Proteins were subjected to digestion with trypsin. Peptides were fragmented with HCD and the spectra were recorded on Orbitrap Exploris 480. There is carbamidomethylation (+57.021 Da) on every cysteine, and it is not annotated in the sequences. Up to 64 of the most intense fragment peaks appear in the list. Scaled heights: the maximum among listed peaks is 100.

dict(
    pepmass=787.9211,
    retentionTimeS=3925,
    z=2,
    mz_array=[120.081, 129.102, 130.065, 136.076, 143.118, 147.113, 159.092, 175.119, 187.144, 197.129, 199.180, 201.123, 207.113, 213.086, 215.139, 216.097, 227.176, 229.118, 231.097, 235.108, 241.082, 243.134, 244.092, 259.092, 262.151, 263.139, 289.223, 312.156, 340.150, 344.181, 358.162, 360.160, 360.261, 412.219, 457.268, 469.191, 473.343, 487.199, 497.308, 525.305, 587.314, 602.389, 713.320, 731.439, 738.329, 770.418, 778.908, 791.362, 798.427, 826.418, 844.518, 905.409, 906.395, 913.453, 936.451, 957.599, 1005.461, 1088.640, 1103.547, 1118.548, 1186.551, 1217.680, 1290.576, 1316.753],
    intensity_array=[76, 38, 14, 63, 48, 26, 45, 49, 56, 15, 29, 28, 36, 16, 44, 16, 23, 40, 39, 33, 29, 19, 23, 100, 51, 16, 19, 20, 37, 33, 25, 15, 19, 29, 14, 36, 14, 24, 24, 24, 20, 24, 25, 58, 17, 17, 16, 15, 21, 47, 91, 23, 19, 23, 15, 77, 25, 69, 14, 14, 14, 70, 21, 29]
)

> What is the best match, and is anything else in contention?
EEVEMLIEELAK[+14.0157]K, 90%

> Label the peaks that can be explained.
129.102: y1-H2O | 147.113: y1 | 199.180: internal LI-CO | 201.123: internal EV-CO | 215.139: internal IE-CO | 227.176: internal LI | 229.118: internal EV | 231.097: a2 | 241.082: b2-H2O | 243.134: internal IE | 259.092: b2 | 289.223: y2 | 340.150: b3-H2O | 358.162: b3 | 360.160: internal VEM | 360.261: y3 | 469.191: b4-H2O | 473.343: y4 | 487.199: b4 | 602.389: y5 | 713.320: b6-H2O | 778.908: precursor-H2O++ | 844.518: y7 | 957.599: y8 | 1088.640: y9 | 1217.680: y10 | 1316.753: y11

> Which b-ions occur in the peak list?
b2, b3 and b4.

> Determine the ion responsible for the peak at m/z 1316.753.
The annotation at m/z 1316.753 is y11, which stands for the last 11 residues (VEMLIEELAKK), charge 1+.